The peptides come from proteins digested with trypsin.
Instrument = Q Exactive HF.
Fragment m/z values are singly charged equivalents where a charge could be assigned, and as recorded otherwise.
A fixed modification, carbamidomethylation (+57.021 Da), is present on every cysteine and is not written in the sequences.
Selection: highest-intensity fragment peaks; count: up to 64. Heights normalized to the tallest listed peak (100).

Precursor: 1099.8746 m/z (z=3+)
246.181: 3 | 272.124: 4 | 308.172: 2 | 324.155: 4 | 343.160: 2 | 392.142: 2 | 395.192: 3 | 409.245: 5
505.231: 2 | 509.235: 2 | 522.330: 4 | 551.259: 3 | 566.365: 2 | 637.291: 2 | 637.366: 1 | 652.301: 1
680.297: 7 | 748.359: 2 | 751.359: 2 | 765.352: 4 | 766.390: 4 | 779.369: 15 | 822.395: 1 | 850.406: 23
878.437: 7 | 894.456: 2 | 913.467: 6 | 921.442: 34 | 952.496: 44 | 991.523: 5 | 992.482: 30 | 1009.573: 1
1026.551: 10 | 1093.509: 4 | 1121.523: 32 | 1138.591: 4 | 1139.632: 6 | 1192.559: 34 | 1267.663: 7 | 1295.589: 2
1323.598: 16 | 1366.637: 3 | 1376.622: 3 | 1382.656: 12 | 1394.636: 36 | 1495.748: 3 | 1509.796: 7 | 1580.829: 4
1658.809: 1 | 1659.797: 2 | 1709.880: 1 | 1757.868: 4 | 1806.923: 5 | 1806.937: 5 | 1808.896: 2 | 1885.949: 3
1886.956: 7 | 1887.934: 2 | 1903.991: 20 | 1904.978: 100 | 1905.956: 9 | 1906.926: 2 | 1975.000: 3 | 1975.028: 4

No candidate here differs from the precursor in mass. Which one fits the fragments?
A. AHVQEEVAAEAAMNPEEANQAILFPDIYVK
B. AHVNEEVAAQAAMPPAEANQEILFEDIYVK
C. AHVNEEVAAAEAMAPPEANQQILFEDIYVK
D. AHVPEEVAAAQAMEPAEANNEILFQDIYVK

Result: C, AHVNEEVAAAEAMAPPEANQQILFEDIYVK.

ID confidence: firm
Explained peaks: 246.181 y2+ | 272.124 internal AAE | 308.172 b3+ | 324.155 internal PPE | 343.160 internal VNE | 395.192 internal APPE | 409.245 y3+ | 505.231 internal LFED | 509.235 internal PPEAN | 522.330 y4+ | 551.259 b5+ | 637.291 internal PPEANQ | 652.301 a6+ | 680.297 b6+ | 766.390 y6+ | 779.369 b7+ | 850.406 b8+ | 913.467 y7+ | 921.442 b9+ | 952.496 y16++ | 992.482 b10+ | 1026.551 y8+ | 1121.523 b11+ | 1139.632 y9+ | 1192.559 b12+ | 1323.598 b13+ | 1366.637 a14+ | 1376.622 b14-H2O+ | 1394.636 b14+ | 1509.796 y12+ | 1580.829 y13+ | 1709.880 y14+ | 1806.923 y15+ | 1885.949 y16-H2O+ | 1886.956 y16-NH3+ | 1903.991 y16+ | 1975.028 y17+